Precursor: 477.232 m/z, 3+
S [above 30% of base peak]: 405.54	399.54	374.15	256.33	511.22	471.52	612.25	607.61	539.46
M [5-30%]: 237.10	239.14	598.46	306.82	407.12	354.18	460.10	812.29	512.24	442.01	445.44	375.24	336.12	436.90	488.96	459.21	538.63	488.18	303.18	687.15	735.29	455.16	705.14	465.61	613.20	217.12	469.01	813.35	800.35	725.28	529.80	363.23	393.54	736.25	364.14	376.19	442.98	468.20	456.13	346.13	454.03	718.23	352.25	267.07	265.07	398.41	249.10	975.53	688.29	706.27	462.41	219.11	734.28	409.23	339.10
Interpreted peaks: b2 217.12, y4++ 256.33, y2 303.18, y5++ 306.82, b3-H2O 336.12, b3 or y6-H2O++ 354.18, y6++ 363.23, y3 374.15, y3 iso1 375.24, y10+++ 405.54, b4 455.16, b8++ 460.10, parent-H2O+++ 471.52, y8++ 488.18, y4 511.22, y4 iso1 512.24, y9++ 538.63, y10++ 607.61, y5 612.25, y5 iso1 613.20, b6 705.14, b6 iso1 706.27, y6 725.28, b7-H2O 800.35, y7 812.29, y7 iso1 813.35, y8 975.53
Call: SEHTYSLTHAQR
Reliability: 0.99
Modifications: none; Intensity explained: 58%; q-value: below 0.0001; Protein: Plipastatin synthase subunit A (ppsA, P39845); Protein positions: 2-13; Taxon: Bacillus subtilis; Residues the ladder does not order: S1-E2, Q11-R12

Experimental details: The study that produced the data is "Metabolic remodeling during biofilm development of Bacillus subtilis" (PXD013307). The sample was prepared from Bacillus subtilis subsp. subtilis NCIB 3610 = ATCC 6051 = DSM 10. Recorded for this sample: strain: NCIB 3610; material: pellicle biofilm cells; time: 28 h. Peptides were generated by digestion with trypsin. For these spectra the fragmentation method was HCD. Low-resolution MS/MS; allow 0.5 m/z on fragment masses.